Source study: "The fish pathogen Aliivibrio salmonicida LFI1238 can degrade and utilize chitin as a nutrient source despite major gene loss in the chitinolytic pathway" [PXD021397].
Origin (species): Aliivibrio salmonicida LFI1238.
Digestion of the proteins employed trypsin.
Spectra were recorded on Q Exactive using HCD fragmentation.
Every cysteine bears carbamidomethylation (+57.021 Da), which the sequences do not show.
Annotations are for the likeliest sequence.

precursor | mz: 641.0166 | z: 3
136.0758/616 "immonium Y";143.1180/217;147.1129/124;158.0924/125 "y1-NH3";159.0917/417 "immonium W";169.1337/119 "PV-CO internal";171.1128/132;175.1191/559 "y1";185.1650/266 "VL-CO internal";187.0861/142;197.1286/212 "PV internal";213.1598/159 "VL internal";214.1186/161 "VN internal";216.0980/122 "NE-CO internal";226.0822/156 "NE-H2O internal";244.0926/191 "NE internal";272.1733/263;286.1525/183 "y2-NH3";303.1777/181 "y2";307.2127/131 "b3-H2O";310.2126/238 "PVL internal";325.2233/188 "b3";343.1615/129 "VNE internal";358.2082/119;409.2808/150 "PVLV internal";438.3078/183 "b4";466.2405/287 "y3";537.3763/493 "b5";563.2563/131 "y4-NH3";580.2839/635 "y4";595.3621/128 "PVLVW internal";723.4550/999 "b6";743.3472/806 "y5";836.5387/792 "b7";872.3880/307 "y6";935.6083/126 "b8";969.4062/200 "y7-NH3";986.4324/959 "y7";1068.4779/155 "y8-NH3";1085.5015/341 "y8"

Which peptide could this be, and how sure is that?
KPVLVWIVNEYNYQR
Probability correct: 0.99

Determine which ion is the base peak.
m/z 723.4550, ion b6, the first 6 residues (KPVLVW), charge 1+.

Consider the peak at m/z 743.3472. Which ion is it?
The peak at m/z 743.3472 comes from y5, that is, the last 5 residues (YNYQR), charge 1+.